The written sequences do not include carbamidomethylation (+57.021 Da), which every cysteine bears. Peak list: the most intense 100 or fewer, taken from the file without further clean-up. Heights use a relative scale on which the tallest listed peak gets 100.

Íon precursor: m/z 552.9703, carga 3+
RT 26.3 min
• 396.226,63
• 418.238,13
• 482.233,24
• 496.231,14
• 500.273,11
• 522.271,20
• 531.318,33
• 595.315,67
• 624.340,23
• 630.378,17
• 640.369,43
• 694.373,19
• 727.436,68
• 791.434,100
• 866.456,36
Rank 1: LEKPATPEPVISTM(+15.99)K (prob. 90%)
Mods: oxidation on M14
Molecular formula: C73H125N17O24S
Error: +5.2 ppm
Backbone bonds with an ion: 5 of 14
Taxon: Arabidopsis thaliana
Precursor neutral mass: 1655.889 Da
Fragment ions:
ion	m/z
y7++	396.226
y4	482.233
y9-H2O++	500.273
y5-CH4SO	531.318
y5	595.315
b6	640.369
y6	694.373
y7-CH4SO	727.436
y7	791.434
b8	866.456

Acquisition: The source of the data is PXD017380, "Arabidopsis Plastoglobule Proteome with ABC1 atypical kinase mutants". The sample comes from Arabidopsis thaliana. Sample conditions: strain: Col-0; time: 2.5 weeks growth; medium: soil, 16 hour photoperiod. The peptides result from digestion with trypsin. MS/MS acquired on Q Exactive.